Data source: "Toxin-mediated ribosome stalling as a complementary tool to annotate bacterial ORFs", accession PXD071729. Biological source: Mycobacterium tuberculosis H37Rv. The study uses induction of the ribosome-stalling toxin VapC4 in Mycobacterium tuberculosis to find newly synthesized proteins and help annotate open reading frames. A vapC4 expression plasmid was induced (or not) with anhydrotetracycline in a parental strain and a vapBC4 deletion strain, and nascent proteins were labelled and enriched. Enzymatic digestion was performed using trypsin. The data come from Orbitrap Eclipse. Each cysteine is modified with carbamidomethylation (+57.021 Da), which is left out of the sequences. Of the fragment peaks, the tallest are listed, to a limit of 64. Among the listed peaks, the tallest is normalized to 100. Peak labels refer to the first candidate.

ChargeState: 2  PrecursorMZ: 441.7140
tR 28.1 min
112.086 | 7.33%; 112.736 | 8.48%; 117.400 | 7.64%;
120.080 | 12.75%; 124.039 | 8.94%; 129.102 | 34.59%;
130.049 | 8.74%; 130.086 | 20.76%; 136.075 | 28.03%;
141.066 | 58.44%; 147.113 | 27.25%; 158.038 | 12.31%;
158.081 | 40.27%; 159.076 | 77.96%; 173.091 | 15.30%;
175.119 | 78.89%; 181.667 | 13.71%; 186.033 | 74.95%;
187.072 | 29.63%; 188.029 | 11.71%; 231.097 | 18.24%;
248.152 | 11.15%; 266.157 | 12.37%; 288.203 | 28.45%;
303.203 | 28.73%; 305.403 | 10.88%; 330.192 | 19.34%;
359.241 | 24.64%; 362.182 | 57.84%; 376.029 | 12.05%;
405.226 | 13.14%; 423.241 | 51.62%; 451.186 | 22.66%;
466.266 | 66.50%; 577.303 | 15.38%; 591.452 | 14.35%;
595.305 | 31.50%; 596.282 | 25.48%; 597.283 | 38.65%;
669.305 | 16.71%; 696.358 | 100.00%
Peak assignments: 147.113 (y1+ +K) | 303.203 (y3+ +GV) | 466.266 (y4+ +Y) | 595.305 (y5+ +E) | 696.358 (y6+ +T) | 187.072 (b2+ +GE) | 129.102 (y1-H2O+) | 130.086 (y1-NH3+) | 577.303 (y5-H2O+) | 159.076 (a2+) | 451.186 (internal TEYG) | 136.075 (imm(Y))
Match: GETEYGVK
ID confidence: 0.99
PTMs: none | Formula: C38H59N9O15 | Theoretical neutral mass: 881.4131 Da | Precursor mass error: +0.4 ppm | Bond coverage: 5 of 7 | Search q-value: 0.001 | Protein match: Zinc metalloprotease Rip1 (rip1, P9WHS3)